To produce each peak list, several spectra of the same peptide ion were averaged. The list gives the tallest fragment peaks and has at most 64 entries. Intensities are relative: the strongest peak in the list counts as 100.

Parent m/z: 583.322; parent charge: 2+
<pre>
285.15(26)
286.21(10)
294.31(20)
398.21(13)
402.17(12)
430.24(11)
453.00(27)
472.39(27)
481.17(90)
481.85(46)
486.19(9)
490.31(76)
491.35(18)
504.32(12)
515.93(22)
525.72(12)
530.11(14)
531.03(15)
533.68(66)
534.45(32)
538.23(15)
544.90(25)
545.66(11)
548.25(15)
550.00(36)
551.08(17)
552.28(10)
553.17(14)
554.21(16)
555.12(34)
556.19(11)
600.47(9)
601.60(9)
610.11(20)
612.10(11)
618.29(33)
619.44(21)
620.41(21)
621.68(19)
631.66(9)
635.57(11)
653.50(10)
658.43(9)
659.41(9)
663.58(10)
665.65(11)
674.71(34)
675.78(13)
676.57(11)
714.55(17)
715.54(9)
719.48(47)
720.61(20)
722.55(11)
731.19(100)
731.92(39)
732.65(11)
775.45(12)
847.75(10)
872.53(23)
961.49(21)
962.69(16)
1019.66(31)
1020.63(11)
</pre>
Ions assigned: 294.31 = y2; 430.24 = b5-NH3; 453.00 = y8^2+; 472.39 = y4-H2O or y9-H2O^2+; 481.17 = y9^2+; 490.31 = y4; 491.35 = y4 isotope; 548.25 = b6; 555.12 = y10^2+; 618.29 = y5; 658.43 = b7-H2O; 719.48 = y6; 720.61 = y6 isotope; 872.53 = b9; 961.49 = y9; 1019.66 = b10; 1020.63 = b10 isotope
What it could be: {"GFGGQTKPVFK": "99%"}
Molecular formula: C55H84N14O14
Residues whose order the peaks leave open: G4-Q5, P8-V9

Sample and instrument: Sampled organism(s): Plasmodium falciparum. Spectra were acquired by CID fragmentation. Low-resolution MS/MS; allow 0.5 m/z on fragment masses.